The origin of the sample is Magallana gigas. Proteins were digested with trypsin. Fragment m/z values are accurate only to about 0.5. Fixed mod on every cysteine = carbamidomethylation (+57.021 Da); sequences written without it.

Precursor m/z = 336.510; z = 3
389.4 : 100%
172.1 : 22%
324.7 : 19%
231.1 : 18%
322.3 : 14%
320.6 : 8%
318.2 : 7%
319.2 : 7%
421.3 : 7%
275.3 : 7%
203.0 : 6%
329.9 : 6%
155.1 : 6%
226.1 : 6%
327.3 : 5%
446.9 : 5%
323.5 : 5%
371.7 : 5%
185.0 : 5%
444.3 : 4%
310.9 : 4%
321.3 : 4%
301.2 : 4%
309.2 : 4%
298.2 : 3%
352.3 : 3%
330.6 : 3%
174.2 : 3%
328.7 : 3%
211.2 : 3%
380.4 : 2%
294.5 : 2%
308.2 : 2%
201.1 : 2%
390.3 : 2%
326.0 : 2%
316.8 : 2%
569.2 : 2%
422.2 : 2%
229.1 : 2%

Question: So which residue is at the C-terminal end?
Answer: That is arginine (R).

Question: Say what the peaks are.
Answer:
* 322.3 = y(2)
* 421.3 = y(3)
* 389.4 = y(6)(2+)
* 231.1 = b(2)
* 203.0 = a(2)
* 422.2 = y(3) iso1

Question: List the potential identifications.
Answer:
* DDIDKVFR	99%

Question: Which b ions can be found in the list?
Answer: b2.

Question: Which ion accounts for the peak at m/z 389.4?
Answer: At m/z 389.4: y(6)(2+), corresponding to the last 6 residues (IDKVFR), charge 2+.